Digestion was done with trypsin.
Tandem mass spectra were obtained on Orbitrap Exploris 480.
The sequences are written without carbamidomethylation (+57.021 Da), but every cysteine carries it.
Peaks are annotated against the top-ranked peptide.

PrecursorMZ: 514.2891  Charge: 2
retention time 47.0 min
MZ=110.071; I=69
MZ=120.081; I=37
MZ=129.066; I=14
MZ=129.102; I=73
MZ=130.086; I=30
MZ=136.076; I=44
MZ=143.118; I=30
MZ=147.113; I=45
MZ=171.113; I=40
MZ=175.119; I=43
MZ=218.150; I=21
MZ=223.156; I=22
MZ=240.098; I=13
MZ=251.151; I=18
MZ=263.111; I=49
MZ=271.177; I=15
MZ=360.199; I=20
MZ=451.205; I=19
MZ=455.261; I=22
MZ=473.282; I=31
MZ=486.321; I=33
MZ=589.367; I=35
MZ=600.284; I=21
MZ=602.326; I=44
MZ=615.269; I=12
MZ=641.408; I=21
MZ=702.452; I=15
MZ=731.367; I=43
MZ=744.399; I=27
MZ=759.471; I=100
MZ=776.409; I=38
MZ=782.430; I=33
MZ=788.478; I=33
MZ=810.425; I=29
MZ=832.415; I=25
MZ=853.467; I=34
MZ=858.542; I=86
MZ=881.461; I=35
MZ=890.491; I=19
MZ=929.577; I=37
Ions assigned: {"147.113": "y1+", "218.150": "y2+", "641.408": "y6+", "788.478": "y7+", "240.098": "b2+", "600.284": "b5+", "810.425": "b7+", "881.461": "b8+", "129.102": "y1-H2O+", "130.086": "y1-NH3+", "782.430": "a7+", "853.467": "a8+", "120.081": "immonium F"}
Likeliest peptide: [Gln->pyro-Glu]-QQFGRPIAK
Match confidence: high
Modifications: cyclisation to pyroglutamate on the N-terminus | Elemental formula: C47H74N14O12 | Matched intensity: 31% | Backbone bonds with an ion: 5 of 8 | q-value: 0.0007